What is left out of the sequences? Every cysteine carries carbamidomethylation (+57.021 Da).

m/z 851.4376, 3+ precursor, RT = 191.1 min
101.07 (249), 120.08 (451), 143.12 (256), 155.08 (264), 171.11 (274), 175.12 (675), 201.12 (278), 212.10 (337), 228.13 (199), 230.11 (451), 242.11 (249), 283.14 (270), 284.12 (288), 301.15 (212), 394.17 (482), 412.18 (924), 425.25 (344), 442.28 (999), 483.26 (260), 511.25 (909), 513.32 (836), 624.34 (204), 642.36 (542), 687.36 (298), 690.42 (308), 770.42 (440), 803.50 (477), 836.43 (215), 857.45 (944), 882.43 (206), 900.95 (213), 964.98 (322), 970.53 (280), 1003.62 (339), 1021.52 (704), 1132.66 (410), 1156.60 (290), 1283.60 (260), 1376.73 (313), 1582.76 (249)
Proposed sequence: (pyro)-QATQVLQEMRDLGELSQEAPGLR
Confidence: good
Modified residues: cyclisation to pyroglutamate on the N-terminus
Share of listed intensity explained: 81%
Cleavages seen: 15 of 22
Protein match: Pleckstrin homology domain-containing family O member 2 (PLEKHO2, Q8TD55)
Protein positions: 453-475
Species: Homo sapiens
Assigned peaks:
101.07 249 Imm-Q
120.08 451 n/a
143.12 256 internal LG-CO
155.08 264 a2
171.11 274 internal LG
175.12 675 y1
201.12 278 internal LS
212.10 337 internal TQ-H2O
228.13 199 internal QV
230.11 451 internal TQ
242.11 249 n/a
283.14 270 internal ATQ-H2O
284.12 288 b3
301.15 212 internal ATQ
394.17 482 b4-H2O
412.18 924 b4
425.25 344 y4-NH3
442.28 999 y4
483.26 260 a5
511.25 909 b5
513.32 836 y5
624.34 204 b6
642.36 542 y6
687.36 298 n/a
690.42 308 n/a
770.42 440 y7
803.50 477 n/a
836.43 215 y15++
857.45 944 y8
882.43 206 n/a
900.95 213 y16++
964.98 322 y17++
970.53 280 y9
1003.62 339 n/a
1021.52 704 y18++
1132.66 410 n/a
1156.60 290 y11
1283.60 260 b11
1376.73 313 n/a
1582.76 249 b14

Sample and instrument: Species: Homo sapiens. Experimental condition: material: breast tumour tissue (FFPE) spiked with super-SILAC mix. The proteins underwent trypsin digestion. Precursor fragmentation: HCD.